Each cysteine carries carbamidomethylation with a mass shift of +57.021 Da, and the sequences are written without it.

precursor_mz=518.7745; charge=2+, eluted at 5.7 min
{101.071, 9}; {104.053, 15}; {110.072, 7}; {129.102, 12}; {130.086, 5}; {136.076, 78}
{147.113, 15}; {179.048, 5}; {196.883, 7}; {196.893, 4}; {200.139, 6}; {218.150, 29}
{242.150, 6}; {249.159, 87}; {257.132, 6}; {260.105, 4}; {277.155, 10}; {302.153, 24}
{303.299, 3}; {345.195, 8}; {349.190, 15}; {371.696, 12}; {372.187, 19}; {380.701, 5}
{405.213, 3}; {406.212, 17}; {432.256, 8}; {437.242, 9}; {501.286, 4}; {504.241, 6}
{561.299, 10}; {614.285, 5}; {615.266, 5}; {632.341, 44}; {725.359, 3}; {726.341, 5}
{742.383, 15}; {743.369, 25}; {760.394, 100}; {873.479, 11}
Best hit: YIQAEREK
Chance of being right: 0.99
Mods: none | Molecular formula: C45H73N13O15 | Calculated monoisotopic mass: 1035.5349 Da | Mass error: -0.4 ppm | Intensity explained: 69% | Protein: Serine/threonine-protein phosphatase 1 regulatory subunit 10 (PPP1R10, Q96QC0) | Location: 484-491 | Neutral mass: 1035.534 Da | Order not fixed by the main ion series: R6-E7
Fragment matches:
* 101.071 = immonium Q
* 129.102 = y1-H2O
* 130.086 = y1-NH3
* 136.076 = immonium Y
* 147.113 = y1
* 242.150 = internal IQ
* 249.159 = a2
* 277.155 = b2
* 371.696 = y6-H2O++
* 372.187 = y6-NH3++
* 380.701 = y6++
* 405.213 = b3
* 432.256 = y3
* 437.242 = y7++
* 561.299 = y4
* 632.341 = y5
* 742.383 = y6-H2O
* 760.394 = y6
* 873.479 = y7

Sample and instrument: organism=Homo sapiens. Recorded for this sample: strain: HEK293; material: cells; extract: total proteome; method: SILAC labelling; fraction: 10. Cleaved with trypsin. For these spectra the fragmentation method was HCD.